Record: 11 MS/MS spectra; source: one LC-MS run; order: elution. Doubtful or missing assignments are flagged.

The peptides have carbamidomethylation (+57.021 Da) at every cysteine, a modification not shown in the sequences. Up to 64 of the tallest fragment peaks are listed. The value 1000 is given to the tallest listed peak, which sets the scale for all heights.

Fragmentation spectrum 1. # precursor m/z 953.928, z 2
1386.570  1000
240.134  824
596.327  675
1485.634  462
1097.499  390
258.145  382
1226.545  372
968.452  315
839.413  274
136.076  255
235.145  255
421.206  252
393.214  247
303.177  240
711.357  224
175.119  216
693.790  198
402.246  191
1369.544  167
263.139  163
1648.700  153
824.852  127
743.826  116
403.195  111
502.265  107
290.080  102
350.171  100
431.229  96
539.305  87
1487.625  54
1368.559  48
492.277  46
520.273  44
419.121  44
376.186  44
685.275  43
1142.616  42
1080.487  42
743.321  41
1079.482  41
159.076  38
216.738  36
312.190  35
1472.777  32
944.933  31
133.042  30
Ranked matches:
1) ASVYVCEEEQDGHVQR at M+1 (prob. 0.99)
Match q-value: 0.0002
Assigned peaks: 1386.570 (y11); 240.134 (b3-H2O); 596.327 (y5); 1485.634 (y12); 1097.499 (y9); 258.145 (b3); 1226.545 (y10); 968.452 (y8); 839.413 (y7); 136.076 (immonium Y); 235.145 (internal VY-CO); 421.206 (b4); 393.214 (a4); 303.177 (y2); 711.357 (y6); 175.119 (y1); 693.790 (y11++); 402.246 (y3); 1369.544 (y11-NH3); 263.139 (internal VY); 1648.700 (y13); 824.852 (y13++); 743.826 (y12++ isotope); 403.195 (b4-H2O); 502.265 (b5-H2O); 290.080 (internal CE); 350.171 (internal SVY); 539.305 (y4); 1368.559 (y11-H2O); 520.273 (b5); 419.121 (internal CEE); 685.275 (y11-NH3++); 1080.487 (y9-H2O isotope); 743.321 (y12++); 1079.482 (y9-H2O); 159.076 (b2); 133.042 (immonium C(cam))

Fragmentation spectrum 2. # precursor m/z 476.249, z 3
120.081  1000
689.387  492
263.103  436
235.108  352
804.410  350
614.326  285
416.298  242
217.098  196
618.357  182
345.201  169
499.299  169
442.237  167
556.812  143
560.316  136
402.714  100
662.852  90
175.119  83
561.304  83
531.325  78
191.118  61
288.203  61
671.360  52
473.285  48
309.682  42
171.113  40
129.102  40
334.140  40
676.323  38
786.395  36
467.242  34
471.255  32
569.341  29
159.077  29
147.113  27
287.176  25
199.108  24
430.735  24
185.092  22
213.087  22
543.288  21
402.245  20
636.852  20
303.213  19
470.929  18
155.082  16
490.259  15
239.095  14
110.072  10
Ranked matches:
1) TPDDGATRLPVQR at M+1 (prob. 0.90)
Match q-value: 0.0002
Assigned peaks: 614.326 (y11++); 499.299 (y4); 442.237 (y12+++); 556.812 (y10++); 662.852 (y12++); 175.119 (y1); 171.113 (a2); 199.108 (b2); 402.245 (y3)

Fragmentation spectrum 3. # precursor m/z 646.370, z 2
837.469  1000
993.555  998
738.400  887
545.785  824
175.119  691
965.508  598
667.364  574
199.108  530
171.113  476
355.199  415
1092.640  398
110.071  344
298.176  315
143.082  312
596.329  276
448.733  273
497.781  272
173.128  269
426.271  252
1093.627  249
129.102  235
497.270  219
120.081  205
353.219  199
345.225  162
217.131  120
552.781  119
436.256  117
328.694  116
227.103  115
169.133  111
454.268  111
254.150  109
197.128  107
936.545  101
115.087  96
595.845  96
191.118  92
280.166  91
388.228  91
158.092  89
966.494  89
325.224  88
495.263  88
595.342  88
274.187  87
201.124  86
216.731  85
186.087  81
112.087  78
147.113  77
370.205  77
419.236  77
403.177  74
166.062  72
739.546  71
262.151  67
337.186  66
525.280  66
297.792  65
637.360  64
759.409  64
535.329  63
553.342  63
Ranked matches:
1) TPVGVVAAAHGGVR at M+1 (prob. 0.99)
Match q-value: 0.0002
Assigned peaks: 837.469 (y9); 993.555 (y11); 738.400 (y8); 175.119 (y1); 667.364 (y7); 199.108 (b2); 171.113 (a2); 355.199 (b4); 1092.640 (y12); 110.071 (immonium H); 298.176 (b3); 143.082 (internal AA); 596.329 (y6); 426.271 (a5); 353.219 (internal PVGV); 436.256 (b5-H2O); 169.133 (internal PV-CO); 454.268 (b5); 254.150 (internal PVG); 197.128 (internal PV); 936.545 (y10); 115.087 (internal AA-CO); 595.845 (y13++ isotope); 280.166 (b3-H2O); 388.228 (y4); 158.092 (y1-NH3); 595.342 (y13++); 274.187 (y2); 112.087 (immonium R-NH3); 419.236 (y9++); 337.186 (b4-H2O); 525.280 (y5); 637.360 (precursor-NH3++); 535.329 (b6-H2O); 553.342 (b6)

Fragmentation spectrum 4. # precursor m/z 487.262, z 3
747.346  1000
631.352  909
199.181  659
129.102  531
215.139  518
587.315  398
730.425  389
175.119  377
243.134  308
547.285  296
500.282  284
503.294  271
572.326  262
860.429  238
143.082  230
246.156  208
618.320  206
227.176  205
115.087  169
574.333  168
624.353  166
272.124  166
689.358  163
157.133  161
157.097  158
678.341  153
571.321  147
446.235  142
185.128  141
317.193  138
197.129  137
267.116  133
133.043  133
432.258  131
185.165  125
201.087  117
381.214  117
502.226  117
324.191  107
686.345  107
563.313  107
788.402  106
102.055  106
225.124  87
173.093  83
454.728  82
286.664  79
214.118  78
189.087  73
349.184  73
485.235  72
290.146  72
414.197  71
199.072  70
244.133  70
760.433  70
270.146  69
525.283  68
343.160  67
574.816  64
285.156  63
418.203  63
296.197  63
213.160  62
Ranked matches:
1) GVDGVEAATLKGDAR at M+1 (prob. 0.45)
Assigned peaks: 129.102 (a2); 175.119 (y1); 246.156 (y2); 272.124 (b3); 157.097 (b2); 102.055 (immonium E); 760.433 (y7); 418.203 (y4)

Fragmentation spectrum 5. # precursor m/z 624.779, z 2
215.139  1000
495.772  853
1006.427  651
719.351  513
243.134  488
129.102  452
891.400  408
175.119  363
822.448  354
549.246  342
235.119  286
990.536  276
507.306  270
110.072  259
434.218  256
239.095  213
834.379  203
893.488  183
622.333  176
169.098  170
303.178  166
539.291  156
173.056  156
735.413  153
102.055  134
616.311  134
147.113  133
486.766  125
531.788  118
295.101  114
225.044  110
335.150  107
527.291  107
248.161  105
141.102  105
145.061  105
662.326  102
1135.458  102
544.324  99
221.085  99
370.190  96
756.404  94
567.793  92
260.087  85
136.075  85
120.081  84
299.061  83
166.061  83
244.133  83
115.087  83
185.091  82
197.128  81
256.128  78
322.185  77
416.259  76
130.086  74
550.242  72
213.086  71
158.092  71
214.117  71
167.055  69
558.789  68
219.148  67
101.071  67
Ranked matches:
1) LEDGN(+0.98)GIDVCR (prob. 0.99)
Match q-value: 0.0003
Assigned peaks: 215.139 (a2); 1006.427 (y9); 719.351 (y6); 243.134 (b2); 891.400 (y8); 175.119 (y1); 549.246 (y4); 434.218 (y3); 834.379 (y7); 102.055 (immonium E); 335.150 (y2); 662.326 (y5); 158.092 (y1-NH3)

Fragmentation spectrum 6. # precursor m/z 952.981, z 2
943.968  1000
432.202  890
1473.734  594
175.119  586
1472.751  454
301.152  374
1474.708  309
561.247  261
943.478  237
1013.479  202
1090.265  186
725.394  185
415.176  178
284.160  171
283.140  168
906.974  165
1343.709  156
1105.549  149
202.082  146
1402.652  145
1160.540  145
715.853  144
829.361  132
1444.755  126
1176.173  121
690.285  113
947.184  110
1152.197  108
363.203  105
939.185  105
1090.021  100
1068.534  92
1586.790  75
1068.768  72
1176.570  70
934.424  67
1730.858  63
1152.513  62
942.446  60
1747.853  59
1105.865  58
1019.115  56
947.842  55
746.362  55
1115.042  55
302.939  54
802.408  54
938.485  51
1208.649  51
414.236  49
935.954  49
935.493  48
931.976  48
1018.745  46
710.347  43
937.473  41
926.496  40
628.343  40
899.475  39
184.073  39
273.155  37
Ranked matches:
1) NSVLANQFALREEPCR at M+1 (prob. 0.99)
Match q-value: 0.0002
Assigned peaks: 943.968 (precursor-NH3++); 432.202 (y3); 175.119 (y1); 1472.751 (b13); 301.152 (b3); 561.247 (y4); 943.478 (precursor-H2O++); 1013.479 (y8-NH3); 415.176 (y3-NH3); 283.140 (b3-H2O); 1343.709 (b12); 202.082 (b2); 1402.652 (y11-NH3); 1160.540 (y9-NH3); 829.361 (y6-NH3); 1444.755 (a13); 690.285 (y5); 1586.790 (y13-NH3); 942.446 (y7-NH3); 802.408 (y13++); 414.236 (b4); 710.347 (y11++); 184.073 (b2-H2O); 273.155 (a3)

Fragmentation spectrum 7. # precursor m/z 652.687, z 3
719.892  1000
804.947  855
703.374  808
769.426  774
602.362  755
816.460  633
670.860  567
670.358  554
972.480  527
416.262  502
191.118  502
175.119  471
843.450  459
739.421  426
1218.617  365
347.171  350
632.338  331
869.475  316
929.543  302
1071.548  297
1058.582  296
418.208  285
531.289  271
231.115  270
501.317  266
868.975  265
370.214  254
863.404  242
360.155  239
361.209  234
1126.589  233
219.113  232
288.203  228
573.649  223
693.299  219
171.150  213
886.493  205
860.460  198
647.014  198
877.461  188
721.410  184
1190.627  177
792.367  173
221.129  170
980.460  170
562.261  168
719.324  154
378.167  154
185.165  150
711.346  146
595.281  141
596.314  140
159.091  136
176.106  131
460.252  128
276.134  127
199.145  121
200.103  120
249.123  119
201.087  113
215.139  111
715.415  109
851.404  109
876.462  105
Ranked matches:
1) AFQAVVGRPADQIADLAGR at M+1 (prob. 0.99)
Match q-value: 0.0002
Assigned peaks: 719.892 (y14++); 804.947 (y16++); 769.426 (y15++); 670.860 (y13++ isotope); 670.358 (y13++); 416.262 (y4); 191.118 (a2); 175.119 (y1); 347.171 (b3); 869.475 (y17++ isotope); 418.208 (b4); 531.289 (y5); 868.975 (y17++); 1126.589 (y11); 219.113 (b2); 860.460 (y17-NH3++); 715.415 (y7)

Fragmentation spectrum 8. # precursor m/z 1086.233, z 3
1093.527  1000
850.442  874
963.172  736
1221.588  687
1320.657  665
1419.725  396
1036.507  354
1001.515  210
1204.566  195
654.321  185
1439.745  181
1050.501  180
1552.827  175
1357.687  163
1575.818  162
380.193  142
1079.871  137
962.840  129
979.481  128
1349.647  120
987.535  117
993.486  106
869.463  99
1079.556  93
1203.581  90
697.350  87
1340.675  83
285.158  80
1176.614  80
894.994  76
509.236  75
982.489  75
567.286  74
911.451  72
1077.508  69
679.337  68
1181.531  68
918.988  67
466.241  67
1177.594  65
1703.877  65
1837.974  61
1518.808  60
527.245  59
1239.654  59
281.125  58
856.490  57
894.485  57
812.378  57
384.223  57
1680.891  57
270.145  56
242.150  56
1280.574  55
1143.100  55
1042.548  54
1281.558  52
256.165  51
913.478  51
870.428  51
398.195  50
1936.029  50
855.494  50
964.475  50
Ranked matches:
1) GGPSVEGIDVAKETVIQGVVVQGGEPVSTGYAR at M+1 (prob. 0.99)
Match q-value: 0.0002
Assigned peaks: 1093.527 (y11); 850.442 (y8); 1221.588 (y12); 1320.657 (y13); 1419.725 (y14); 1036.507 (y10); 1204.566 (y12-NH3); 654.321 (y6); 1439.745 (b15); 1552.827 (b16); 1575.818 (y16); 380.193 (b5-H2O); 979.481 (y9); 869.463 (b18++); 1203.581 (y12-H2O); 697.350 (b8); 1340.675 (b14); 285.158 (internal QGV); 509.236 (b6-H2O); 982.489 (b11); 567.286 (y5); 911.451 (b10); 679.337 (b8-H2O); 918.988 (b19++); 466.241 (y4); 1703.877 (y17); 1518.808 (y15); 527.245 (b6); 281.125 (b4-H2O); 812.378 (b9); 384.223 (internal QGVV); 1680.891 (b17); 242.150 (internal IQ); 256.165 (internal GVV); 1936.029 (b20); 964.475 (b11-H2O)

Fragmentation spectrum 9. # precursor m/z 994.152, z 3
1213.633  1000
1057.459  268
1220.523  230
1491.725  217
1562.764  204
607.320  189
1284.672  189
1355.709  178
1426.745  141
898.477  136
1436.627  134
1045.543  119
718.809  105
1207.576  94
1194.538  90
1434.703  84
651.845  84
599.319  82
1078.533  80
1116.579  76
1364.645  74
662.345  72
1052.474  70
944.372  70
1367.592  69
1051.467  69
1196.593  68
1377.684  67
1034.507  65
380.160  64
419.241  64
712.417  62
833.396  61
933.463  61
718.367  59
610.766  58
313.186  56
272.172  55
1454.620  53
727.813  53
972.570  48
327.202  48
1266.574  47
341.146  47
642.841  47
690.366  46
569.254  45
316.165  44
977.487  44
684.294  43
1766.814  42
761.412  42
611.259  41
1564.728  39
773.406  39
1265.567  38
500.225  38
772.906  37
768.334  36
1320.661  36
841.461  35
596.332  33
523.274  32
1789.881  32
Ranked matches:
1) GAAYHVDDDLYFSVAAAPAFGEISHLSR at M+1 (prob. 0.99)
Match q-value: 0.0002
Assigned peaks: 1213.633 (y11); 1057.459 (b10); 1220.523 (b11); 607.320 (y11++); 1284.672 (y12); 1355.709 (y13); 1426.745 (y14); 898.477 (y8); 1436.627 (b13-H2O); 1045.543 (y9); 718.809 (b13-H2O++); 599.319 (y5); 1116.579 (y10); 944.372 (b9); 1367.592 (b12); 712.417 (y6); 610.766 (b11++); 313.186 (internal VAAA); 1454.620 (b13); 727.813 (b13++); 642.841 (y12++); 316.165 (internal PAF); 684.294 (b12++); 1766.814 (b17); 500.225 (b5); 841.461 (y7); 523.274 (y9++)

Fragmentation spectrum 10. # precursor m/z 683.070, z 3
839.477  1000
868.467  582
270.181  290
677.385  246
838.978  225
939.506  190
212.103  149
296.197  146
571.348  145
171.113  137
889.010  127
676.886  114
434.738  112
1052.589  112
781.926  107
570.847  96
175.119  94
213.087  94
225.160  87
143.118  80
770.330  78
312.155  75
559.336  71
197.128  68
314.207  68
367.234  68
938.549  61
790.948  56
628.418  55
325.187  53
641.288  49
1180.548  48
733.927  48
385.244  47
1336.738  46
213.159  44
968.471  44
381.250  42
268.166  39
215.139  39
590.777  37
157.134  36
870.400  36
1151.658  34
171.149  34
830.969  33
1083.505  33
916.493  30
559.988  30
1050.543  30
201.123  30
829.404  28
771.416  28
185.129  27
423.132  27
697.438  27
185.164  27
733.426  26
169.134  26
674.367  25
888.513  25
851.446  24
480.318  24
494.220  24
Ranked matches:
1) GLVVPN(+0.98)IPDAGRLDLVGLAR at M+1 (prob. 0.70)
2) GLVVPNIPDAGRLDLVGLAR at M+2 (prob. 0.20)
The extra dalton could be deamidation or an isotope peak.
Assigned peaks (best match): 839.477 (y16++); 270.181 (b3); 677.385 (b7-NH3); 296.197 (internal VVP); 571.348 (y11++ isotope); 171.113 (b2); 889.010 (y17++); 676.886 (y13++); 781.926 (y15-H2O++); 570.847 (y11++); 175.119 (y1); 213.087 (internal PN(+0.98)); 143.118 (a2); 312.155 (internal VPN(+0.98)); 197.128 (internal VP); 938.549 (y18++); 790.948 (y15++); 628.418 (y6); 733.927 (y14++ isotope); 213.159 (internal LV); 157.134 (internal LA-CO); 830.969 (y16-NH3++); 185.129 (internal LA); 185.164 (internal LV-CO); 733.426 (y14++); 169.134 (internal VP-CO)

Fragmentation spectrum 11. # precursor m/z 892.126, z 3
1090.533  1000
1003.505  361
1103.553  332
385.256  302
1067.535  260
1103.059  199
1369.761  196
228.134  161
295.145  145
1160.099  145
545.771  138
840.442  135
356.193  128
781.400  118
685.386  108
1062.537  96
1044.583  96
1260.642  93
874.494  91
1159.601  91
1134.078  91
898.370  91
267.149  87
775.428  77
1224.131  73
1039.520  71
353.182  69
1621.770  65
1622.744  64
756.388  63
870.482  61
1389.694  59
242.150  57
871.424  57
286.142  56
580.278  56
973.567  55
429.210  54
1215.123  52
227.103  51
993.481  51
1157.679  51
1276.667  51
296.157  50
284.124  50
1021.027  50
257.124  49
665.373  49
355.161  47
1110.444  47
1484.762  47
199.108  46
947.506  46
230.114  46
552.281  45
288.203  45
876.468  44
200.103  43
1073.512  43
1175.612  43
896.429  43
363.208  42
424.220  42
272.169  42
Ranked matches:
1) VQQLAGAPGGDSYAEALRELFDLPR at M+1 (prob. 0.90)
Assigned peaks: 1003.505 (y18++); 1103.553 (y21++ isotope); 385.256 (y3); 1067.535 (y20++); 1103.059 (y21++); 228.134 (b2); 1160.099 (y22++ isotope); 840.442 (y14++); 356.193 (b3); 1159.601 (y22++); 242.150 (internal LAG); 200.103 (internal AGA); 272.169 (y2)

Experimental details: Species of origin: Frankia alni ACN14a. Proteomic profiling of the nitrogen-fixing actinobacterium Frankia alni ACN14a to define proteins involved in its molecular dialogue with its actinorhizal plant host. The protein sample was treated with trypsin for digestion. Recorded on Q Exactive.